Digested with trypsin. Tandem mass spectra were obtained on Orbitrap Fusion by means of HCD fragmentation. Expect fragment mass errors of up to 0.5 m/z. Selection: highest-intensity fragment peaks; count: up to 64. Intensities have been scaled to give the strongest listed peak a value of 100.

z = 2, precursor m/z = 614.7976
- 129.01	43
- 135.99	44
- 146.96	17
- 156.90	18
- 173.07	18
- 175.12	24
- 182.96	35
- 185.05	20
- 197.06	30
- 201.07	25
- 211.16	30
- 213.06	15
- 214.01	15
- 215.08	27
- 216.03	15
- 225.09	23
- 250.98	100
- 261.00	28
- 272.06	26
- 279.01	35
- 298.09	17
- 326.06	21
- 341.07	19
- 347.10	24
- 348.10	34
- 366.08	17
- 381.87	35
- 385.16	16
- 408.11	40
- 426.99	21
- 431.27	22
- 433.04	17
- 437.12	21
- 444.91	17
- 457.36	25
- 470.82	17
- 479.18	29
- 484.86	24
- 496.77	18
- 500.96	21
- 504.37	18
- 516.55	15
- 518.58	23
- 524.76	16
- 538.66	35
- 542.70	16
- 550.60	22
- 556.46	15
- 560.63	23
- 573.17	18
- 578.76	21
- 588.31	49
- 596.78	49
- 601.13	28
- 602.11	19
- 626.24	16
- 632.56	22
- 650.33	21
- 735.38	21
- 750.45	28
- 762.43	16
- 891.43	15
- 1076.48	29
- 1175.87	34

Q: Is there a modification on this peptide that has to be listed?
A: The answer is no.

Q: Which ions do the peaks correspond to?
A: 146.96 y1+, 408.11 y3+, 279.01 b2+, 366.08 b3+, 129.01 y1-H2O+, 348.10 b3-H2O+, 250.98 a2+, 261.00 b2-H2O+ or y2+, 479.18 b4+ or y4+, 135.99 imm. Y

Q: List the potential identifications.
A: DYSIAEAAFNK
Estimated confidence: 99%
Alternatives: none close

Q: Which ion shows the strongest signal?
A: What appears at m/z 250.98 is a2+, namely the first 2 residues (DY), charge 1+, minus CO.

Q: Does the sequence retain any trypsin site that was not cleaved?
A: No site was missed.

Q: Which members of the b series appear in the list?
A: b2 and b3.